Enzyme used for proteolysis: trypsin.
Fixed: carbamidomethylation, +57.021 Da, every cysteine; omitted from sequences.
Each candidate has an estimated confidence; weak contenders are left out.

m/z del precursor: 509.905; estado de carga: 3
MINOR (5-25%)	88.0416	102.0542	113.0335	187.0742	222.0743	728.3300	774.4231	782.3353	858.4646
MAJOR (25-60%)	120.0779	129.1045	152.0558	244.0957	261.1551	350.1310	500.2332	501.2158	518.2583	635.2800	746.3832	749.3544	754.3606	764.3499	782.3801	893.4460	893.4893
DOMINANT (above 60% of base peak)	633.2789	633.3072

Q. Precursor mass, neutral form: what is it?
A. Result 1526.693 Da; calc: (m/z − 1.00728) × 3.

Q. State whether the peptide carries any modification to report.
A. No modifications to list.

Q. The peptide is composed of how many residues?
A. It has 13 residues.

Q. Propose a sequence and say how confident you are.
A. YEGEGVFLDQENK
Match confidence: very high, 99%
Other candidates: -

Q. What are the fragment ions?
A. 88.04 (immonium D), 102.05 (immonium E), 120.08 (immonium F), 129.10 (y(1)-H2O), 187.07 (int. EG), 244.10 (int. DQ), 261.16 (y(2)), 350.13 (b(3)), 500.23 (y(4)-H2O), 501.22 (y(4)-NH3), 518.26 (y(4)), 633.28 (y(5)), 635.28 (b(6)), 728.33 (y(6)-H2O), 746.38 (y(6)), 764.35 (b(7)-H2O), 782.34 (b(7)), 893.45 (y(7))

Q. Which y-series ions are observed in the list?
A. y2, y4, y5, y6 and y7.